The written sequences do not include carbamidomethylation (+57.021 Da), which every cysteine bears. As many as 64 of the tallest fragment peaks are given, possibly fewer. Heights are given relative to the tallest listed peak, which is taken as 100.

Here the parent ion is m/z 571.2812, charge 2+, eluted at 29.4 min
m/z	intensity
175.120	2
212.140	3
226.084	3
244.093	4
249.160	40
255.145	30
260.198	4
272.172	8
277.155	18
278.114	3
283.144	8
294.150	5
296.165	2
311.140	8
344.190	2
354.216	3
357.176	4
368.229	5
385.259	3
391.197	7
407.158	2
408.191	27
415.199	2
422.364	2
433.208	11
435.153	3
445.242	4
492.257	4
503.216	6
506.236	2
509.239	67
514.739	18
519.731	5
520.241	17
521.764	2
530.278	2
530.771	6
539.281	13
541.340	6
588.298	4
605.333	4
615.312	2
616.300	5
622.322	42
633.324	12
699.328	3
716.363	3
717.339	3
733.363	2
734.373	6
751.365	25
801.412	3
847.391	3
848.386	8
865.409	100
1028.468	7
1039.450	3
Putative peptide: LYNEITNM(ox)K 99%
PTMs: oxidation on M8
Monoisotopic mass: 1140.5485 Da
Matched intensity: 80%
Cleavages seen: 7 of 8
Taxon: Plasmodium falciparum
Precursor neutral mass: 1140.548 Da
Peaks accounted for: int NE-H2O (226.08) | int NE (244.09) | a2 (249.16) | b2 (277.16) | int YN (278.11) | y2 (294.15) | y3-CH4SO (344.19) | int NEI (357.18) | b3 (391.20) | int YNE (407.16) | y3 (408.19) | y7^2+ (433.21) | y4-CH4SO (445.24) | b4-NH3 (503.22) | y4 (509.24) | y8^2+ (514.74) | b4 (520.24) | p-CH4SO^2+ (539.28) | a5 (605.33) | b5-H2O (615.31) | b5-NH3 (616.30) | y5 (622.32) | b5 (633.32) | b6-H2O (716.36) | b6-NH3 (717.34) | b6 (734.37) | y6 (751.37) | y7-CH4SO (801.41) | y7-H2O (847.39) | y7-NH3 (848.39) | y7 (865.41) | y8 (1028.47)

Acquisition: The sample is from Plasmodium falciparum 3D7. Recorded for this sample: material: schizonts (in human erythrocytes); extract: anti-HA immunoprecipitate, SDS-PAGE gel band; fraction: gel band B. enzyme=trypsin. The instrument was Orbitrap Fusion Lumos, and the fragmentation method was CID.